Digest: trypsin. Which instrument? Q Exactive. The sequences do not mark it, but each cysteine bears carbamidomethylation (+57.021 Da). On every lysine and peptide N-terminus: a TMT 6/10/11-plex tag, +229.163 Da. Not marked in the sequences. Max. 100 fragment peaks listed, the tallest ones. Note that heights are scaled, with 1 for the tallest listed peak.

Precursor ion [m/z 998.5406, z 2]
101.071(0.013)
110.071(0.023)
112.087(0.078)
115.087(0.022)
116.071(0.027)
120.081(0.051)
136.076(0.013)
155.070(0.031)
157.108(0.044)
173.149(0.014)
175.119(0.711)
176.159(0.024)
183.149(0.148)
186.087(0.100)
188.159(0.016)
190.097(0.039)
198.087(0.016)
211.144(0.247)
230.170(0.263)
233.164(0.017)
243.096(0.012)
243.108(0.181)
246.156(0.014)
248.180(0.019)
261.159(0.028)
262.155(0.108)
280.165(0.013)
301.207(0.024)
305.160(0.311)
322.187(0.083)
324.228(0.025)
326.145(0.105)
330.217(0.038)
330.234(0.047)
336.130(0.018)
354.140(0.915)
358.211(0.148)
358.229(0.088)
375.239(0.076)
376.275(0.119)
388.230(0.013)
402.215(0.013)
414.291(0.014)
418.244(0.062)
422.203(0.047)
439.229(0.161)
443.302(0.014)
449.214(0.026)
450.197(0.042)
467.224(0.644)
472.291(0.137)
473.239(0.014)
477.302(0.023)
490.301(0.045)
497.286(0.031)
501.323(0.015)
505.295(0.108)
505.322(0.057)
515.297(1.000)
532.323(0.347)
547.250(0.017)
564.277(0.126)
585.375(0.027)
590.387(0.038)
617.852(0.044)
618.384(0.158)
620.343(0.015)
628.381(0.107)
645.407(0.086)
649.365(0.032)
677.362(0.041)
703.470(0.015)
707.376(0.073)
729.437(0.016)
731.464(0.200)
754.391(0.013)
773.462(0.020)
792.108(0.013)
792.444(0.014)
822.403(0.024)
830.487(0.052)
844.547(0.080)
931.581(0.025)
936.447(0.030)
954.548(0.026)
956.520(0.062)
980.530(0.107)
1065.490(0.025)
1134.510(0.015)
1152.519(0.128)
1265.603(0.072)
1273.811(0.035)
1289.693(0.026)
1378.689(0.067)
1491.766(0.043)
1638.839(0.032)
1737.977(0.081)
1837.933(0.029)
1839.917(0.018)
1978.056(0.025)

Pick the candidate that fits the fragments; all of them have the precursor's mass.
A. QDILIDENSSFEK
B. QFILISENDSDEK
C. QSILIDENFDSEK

B fits best. Matches (b and y ions) = 5 for A, 18 for B and 7 for C.

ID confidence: 0.90
Fragment matches: 376.275 -> y1; 505.322 -> y2; 620.343 -> y3; 707.376 -> y4; 822.403 -> y5; 936.447 -> y6; 1065.490 -> y7; 1152.519 -> y8; 1265.603 -> y9; 1378.689 -> y10; 1638.839 -> y12; 358.229 -> b1; 505.295 -> b2; 618.384 -> b3; 731.464 -> b4; 844.547 -> b5; 931.581 -> b6; 1289.693 -> b9; 1134.510 -> y8-H2O; 330.234 -> a1; 477.302 -> a2; 590.387 -> a3; 703.470 -> a4; 101.071 -> Imm-Q; 120.081 -> Imm-F; 230.170 -> whole tag